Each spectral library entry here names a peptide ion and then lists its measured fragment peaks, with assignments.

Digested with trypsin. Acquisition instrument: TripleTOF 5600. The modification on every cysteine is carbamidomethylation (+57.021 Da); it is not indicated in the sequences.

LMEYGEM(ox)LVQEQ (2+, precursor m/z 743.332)
120.081[6%]
130.049[18%] (y1-NH3)
138.057[10%]
147.077[35%] (y1)
169.136[8%]
185.163[8%]
217.134[19%] (a2)
240.098[24%]
241.082[18%]
245.132[9%] (b2)
258.111[80%] (y2-H2O)
276.121[29%] (y2)
316.087[6%]
334.108[17%] (int. GEM(ox))
357.179[14%] (int. VQE)
360.197[7%] (int. M(ox)LV)
369.135[6%]
374.175[11%] (b3)
386.169[24%] (y3-H2O)
387.154[22%] (y3-NH3)
400.231[8%]
404.177[68%] (y3)
418.248[19%]
461.170[6%]
471.227[6%]
497.170[6%] (int. YGEM(ox))
503.250[7%] (y4)
509.238[6%]
518.250[6%]
537.235[7%] (b4)
541.302[10%]
546.261[9%]
582.278[6%]
599.303[6%] (y5-NH3)
608.199[15%]
610.259[9%]
616.340[10%] (y5)
631.090[12%]
654.382[23%]
674.333[6%]
675.296[9%]
709.336[9%]
721.282[9%]
723.291[8%] (b6)
725.321[21%]
734.350[6%]
763.362[14%] (y6)
838.384[8%]
842.356[7%]
870.339[26%] (b7)
919.451[6%]
949.436[9%] (y8)
955.419[6%]
969.416[6%]
983.423[39%] (b8)
1007.994[6%]
1008.470[7%]
1018.492[8%] (b9-CH4SO)
1064.488[11%] (b9-H2O)
1082.494[100%] (b9)
1112.497[17%] (y9)
1210.541[51%] (b10)
1211.568[9%]
1339.601[23%] (b11)
How sure: 0.99

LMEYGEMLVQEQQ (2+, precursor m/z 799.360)
120.082[17%]
147.077[28%] (y1)
184.074[22%]
195.073[17%]
216.098[33%]
226.153[28%]
232.140[39%]
241.084[33%]
245.128[39%] (b2)
257.127[22%] (y2-H2O)
258.109[44%] (y2-NH3)
275.138[28%] (y2)
361.178[22%]
386.171[28%] (y3-H2O)
432.220[39%]
444.194[44%]
514.238[22%]
515.214[39%] (y4-NH3)
530.267[22%]
532.235[100%] (y4)
560.259[28%]
602.302[22%]
617.297[83%]
631.307[28%] (y5)
705.338[33%]
718.349[61%]
723.323[50%]
763.363[28%]
764.352[33%]
766.681[33%]
767.023[28%]
781.364[100%]
790.355[45%] (prec-H2O^2)
793.345[39%]
805.396[61%]
806.387[41%]
816.377[28%]
834.359[22%]
854.361[47%]
861.462[22%]
875.442[28%] (y7)
903.881[39%]
935.453[28%]
938.429[17%]
949.420[50%] (b8-H2O)
958.434[17%]
967.421[89%] (b8)
976.950[17%]
977.424[17%]
1061.456[11%]
1066.501[68%] (b9)
1067.531[11%]
1166.523[11%]
1221.494[11%]
1234.607[11%]
1249.474[11%]
1262.539[12%]
1278.571[11%]
1300.604[11%]
1323.598[11%] (b11)
1349.582[11%]
1379.529[11%]
1451.681[17%] (b12)
1671.736[22%]
How sure: 0.90

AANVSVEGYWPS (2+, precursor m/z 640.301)
129.100[19%]
130.063[25%]
130.087[19%]
136.073[75%] (Imm-Y)
143.076[25%]
159.093[31%] (Imm-W)
186.087[19%]
186.123[19%]
195.087[38%]
200.111[31%]
203.101[62%] (y2)
207.115[38%]
235.116[25%]
257.123[58%] (b3)
340.144[38%]
356.194[42%] (b4)
358.152[50%]
389.178[63%] (y3)
395.134[32%]
529.233[44%]
535.211[25%]
536.224[25%]
542.294[25%] (b6)
602.291[25%]
605.287[100%]
622.288[31%]
656.304[38%]
665.310[27%]
671.343[19%] (b7)
704.304[25%]
707.320[19%]
738.324[19%] (y6)
739.326[19%]
842.954[13%]
863.421[19%]
873.416[38%] (b9-H2O)
874.362[25%]
891.402[38%]
909.475[13%]
924.406[19%] (y8)
1021.603[31%]
1034.474[25%]
1059.514[25%]
1060.479[18%] (b10-NH3)
1077.467[32%]
1077.528[44%]
1078.494[13%]
1091.521[17%]
1092.509[5%]
1167.605[25%]
1168.667[27%]
1180.545[13%]
1192.479[13%]
1263.612[19%]
1466.559[6%]
1573.626[6%]
1794.768[6%]
1907.609[7%]
How sure: 0.99

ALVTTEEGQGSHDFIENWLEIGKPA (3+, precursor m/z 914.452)
120.081[8%] (Imm-F)
129.104[10%]
157.134[15%] (a2)
185.128[27%] (b2)
186.128[10%]
187.110[79%] (y2)
201.119[4%]
272.172[6%]
284.199[14%] (b3)
299.209[14%] (int. IGK)
315.205[18%] (y3)
367.243[4%]
372.224[28%] (y4)
385.252[10%] (b4)
428.243[6%]
468.285[5%] (b5-H2O)
485.305[22%] (y5)
486.300[8%] (b5)
542.263[6%]
597.323[7%] (b6-H2O)
614.346[30%] (y6)
657.302[5%]
701.314[4%]
727.437[14%] (y7)
736.841[5%] (b14^2)
744.376[5%] (b7)
800.881[5%]
841.462[4%]
842.394[7%]
909.448[5%]
999.999[4%]
1000.488[5%]
1027.548[14%] (y9)
1042.403[5%]
1088.407[7%]
1156.600[10%] (y10)
1179.037[21%] (y21^2)
1185.606[8%]
1189.469[5%]
1215.066[5%]
1221.082[9%] (y22-NH3^2)
1230.596[12%]
1269.611[11%] (b23-NH3^2)
1269.700[6%] (y11)
1278.126[100%] (b23^2)
1302.545[5%]
1384.620[6%]
1431.598[7%]
1473.649[5%]
1585.697[6%]
1585.768[4%] (b15)
1626.707[5%]
1714.779[6%] (b16)
1828.830[11%] (b17)
1828.889[7%]
1998.001[6%] (y18)
2014.932[15%] (b18)
2127.005[43%] (y19)
2256.050[30%] (y20)
2370.094[31%] (b21)
2427.162[20%] (b22)
2458.154[34%] (y22)
2724.348[7%]
2741.350[63%] (prec)
How sure: 0.99